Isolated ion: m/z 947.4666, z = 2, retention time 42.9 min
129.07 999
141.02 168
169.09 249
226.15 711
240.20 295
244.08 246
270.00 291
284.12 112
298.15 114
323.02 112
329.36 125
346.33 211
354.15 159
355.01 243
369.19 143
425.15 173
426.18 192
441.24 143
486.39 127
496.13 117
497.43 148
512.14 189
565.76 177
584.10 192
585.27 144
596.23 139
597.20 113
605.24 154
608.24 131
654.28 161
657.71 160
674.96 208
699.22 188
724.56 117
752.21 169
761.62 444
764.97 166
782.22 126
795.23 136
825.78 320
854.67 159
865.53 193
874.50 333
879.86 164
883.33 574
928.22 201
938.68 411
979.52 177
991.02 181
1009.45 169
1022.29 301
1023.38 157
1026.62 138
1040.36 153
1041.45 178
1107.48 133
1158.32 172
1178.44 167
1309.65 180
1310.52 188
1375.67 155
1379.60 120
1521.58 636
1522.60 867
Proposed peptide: [Acetyl]-SDKPDMAEIEKFDKAK
Conf.: near certain
Molecular formula: C82H132N20O29S; Monoisotopic mass: 1892.9190 Da; Backbone bonds with an ion: 10 of 15; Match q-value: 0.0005; Order not fixed by the main ion series: P4-D5, E8-I9, E10-K11, F12-D13, K14-A15
Ions assigned: {"y1-H2O": 129.07, "y3-NH3": 329.36, "y3": 346.33, "b3-H2O": 355.01, "y5": 608.24, "b6-NH3": 699.22, "y13++": 761.62, "y14++": 825.78, "y7": 865.53, "b15++": 874.50, "y15++": 883.33, "parent-H2O++": 938.68, "y9": 1107.48, "y10": 1178.44, "y11": 1309.65, "y13": 1521.58}

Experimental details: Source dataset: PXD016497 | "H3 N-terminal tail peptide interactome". The sample analysed here came from Xenopus laevis. Sample conditions: material: egg extract; extract: biotinylated H3.3 N-terminal tail peptide pull-down, streptavidin beads. Digest: trypsin. Recorded with HCD fragmentation (instrument: Orbitrap Fusion). MS2 resolution: low (0.5 m/z tolerance).